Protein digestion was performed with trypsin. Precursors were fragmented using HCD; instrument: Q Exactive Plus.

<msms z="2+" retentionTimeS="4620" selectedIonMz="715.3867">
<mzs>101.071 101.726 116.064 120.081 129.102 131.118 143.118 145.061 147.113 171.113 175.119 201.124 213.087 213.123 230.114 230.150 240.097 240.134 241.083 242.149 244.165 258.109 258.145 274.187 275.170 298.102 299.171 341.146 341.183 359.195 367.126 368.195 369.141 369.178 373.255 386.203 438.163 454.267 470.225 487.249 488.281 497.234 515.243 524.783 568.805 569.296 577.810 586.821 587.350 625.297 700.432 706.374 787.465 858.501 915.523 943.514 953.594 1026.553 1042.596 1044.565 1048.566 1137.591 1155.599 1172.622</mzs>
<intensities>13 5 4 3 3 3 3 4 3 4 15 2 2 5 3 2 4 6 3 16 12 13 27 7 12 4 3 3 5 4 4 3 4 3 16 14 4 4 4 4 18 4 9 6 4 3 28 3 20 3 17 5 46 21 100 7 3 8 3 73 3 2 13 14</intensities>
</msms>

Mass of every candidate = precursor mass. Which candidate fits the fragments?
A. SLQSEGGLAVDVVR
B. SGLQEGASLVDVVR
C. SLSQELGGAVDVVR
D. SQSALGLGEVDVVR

B fits best. Counting the matched b and y ions gives 6 for A, 16 for B, 6 for C and 7 for D.

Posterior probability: 99%
Annotated peaks:
y1 175.119
y2 274.187
y3 373.255
y4 488.281
y5 587.350
y6 700.432
y7 787.465
y8 858.501
y9 915.523
y10 1044.565
y11 1172.622
y11^2 586.821
b2 145.061
b3 258.145
b4 386.203
b5 515.243
y10-H2O 1026.553
y11-NH3 1155.599
y11-H2O^2 577.810
b3-H2O 240.134
b4-H2O 368.195
b4-NH3 369.178
b5-H2O 497.234
b7-H2O 625.297
a3 230.150
a5 487.249
precursor-H2O^2 706.374
internal GL-CO 143.118
internal GL 171.113
internal SL 201.124
internal QE-CO 230.114
internal QE-H2O 240.097
internal LQ 242.149
internal QE 258.109
internal GLQ 299.171
immonium Q 101.071